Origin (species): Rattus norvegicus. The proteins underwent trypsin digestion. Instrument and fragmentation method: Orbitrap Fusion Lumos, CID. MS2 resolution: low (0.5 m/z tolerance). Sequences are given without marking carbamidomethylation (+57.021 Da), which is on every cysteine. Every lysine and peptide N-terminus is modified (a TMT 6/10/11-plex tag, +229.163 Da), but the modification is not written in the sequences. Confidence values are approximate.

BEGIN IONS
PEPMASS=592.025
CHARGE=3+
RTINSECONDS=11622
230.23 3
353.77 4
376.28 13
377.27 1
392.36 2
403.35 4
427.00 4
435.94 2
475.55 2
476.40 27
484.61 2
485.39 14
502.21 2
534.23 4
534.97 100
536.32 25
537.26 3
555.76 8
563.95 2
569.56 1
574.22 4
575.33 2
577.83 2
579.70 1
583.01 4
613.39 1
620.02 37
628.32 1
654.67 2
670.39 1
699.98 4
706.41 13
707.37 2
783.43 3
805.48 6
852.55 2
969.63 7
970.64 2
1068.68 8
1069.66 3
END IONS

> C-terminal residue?
The residue is lysine (K).

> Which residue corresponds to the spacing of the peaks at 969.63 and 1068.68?
The spacing of 99.05 matches valine (V), whose residue mass is 99.07.

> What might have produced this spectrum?
GLGGVGLSVVIGCK [firm]

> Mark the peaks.
353.77: y4^2, 376.28: y1, 377.27: y1 M+1, 403.35: y5^2, 427.00: b8-18^2, 476.40: b9-18^2, 485.39: b9^2, 534.97: b10^2, 536.32: y2, 537.26: y2 M+1, 613.39: b5, 620.02: b12^2, 670.39: b6, 699.98: b13^2, 706.41: y4, 707.37: y4 M+1, 783.43: b7, 805.48: y5, 969.63: b9, 970.64: b9 M+1, 1068.68: b10, 1069.66: b10 M+1

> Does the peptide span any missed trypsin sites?
None present.